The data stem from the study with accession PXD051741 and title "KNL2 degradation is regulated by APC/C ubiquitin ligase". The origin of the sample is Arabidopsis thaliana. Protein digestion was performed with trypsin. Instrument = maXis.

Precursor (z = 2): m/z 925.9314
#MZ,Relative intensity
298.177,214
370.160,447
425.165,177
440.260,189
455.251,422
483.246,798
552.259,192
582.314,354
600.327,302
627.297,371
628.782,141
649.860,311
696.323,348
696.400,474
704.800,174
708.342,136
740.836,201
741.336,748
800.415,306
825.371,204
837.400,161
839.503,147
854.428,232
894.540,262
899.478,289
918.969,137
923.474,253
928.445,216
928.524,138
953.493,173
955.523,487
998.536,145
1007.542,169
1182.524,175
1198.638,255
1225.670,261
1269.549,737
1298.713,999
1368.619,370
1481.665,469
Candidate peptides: {"[Delta:H(2)C(2)]-IDDLVSEDLEGSEFEK": "40%"}
Precursor neutral mass: 1849.848 Da
Explained peaks:
370.160,b3
455.251,a4
483.246,b4
552.259,y4
582.314,b5
696.323,y6
825.371,y7
1182.524,y10
1269.549,y11
1368.619,y12